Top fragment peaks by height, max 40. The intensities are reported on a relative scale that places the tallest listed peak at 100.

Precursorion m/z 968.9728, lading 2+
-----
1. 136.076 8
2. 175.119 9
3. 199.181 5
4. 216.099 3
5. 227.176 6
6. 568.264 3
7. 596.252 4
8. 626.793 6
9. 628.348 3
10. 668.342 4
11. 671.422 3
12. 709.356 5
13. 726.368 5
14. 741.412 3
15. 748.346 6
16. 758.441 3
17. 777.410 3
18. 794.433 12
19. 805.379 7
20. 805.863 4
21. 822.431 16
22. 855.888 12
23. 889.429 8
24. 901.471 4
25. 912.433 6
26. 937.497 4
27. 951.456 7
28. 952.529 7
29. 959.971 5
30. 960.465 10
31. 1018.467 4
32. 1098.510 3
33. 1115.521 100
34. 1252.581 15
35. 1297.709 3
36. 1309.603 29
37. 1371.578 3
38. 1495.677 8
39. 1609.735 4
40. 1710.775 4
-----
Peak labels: y1+ +R = 175.119, y5+ = 726.368, y6+ +Y = 889.429, y7+ +E = 1018.467, y8+ +P = 1115.521, y9+ +H = 1252.581, y9++ = 626.793, y10+ +G = 1309.603, y11+ +W = 1495.677, y11++ = 748.346, y12+ +N = 1609.735, y13+ +T = 1710.775, y13++ = 855.888, y14++ +L = 912.433, b2+ +IL = 227.176, b5+ +TNW = 628.348, b7+ +GH = 822.431, y8-NH3+ = 1098.510, b6-NH3+ = 668.342, b8-H2O+ = 901.471, a2+ = 199.181, a7+ = 794.433, prec-H2O++ = 959.971, prec-NH3++ = 960.465, internal-TN = 216.099, imm Y = 136.076
Peptide call: ILTNWGHPEYTC(pam)IYR, probability 0.99
Mods: propionamide on C12; Monoisotopic mass: 1935.9302 Da; Precursor mass error: +0.5 ppm; Backbone bonds with an ion: 11 of 14; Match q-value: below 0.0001; From protein: SUN domain-containing protein 2 (SUN2, Q9UH99); Observed mass: 1935.931 Da; Order not shown by the fragments: T11-Y14

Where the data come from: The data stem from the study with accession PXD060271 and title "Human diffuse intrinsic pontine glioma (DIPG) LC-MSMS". Material from Homo sapiens was analysed. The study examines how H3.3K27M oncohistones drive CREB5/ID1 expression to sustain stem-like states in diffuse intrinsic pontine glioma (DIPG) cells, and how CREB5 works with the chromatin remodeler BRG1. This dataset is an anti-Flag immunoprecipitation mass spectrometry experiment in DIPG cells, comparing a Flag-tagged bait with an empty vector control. Enzyme used for proteolysis: trypsin. Acquisition details: instrument Q Exactive HF, fragmentation HCD.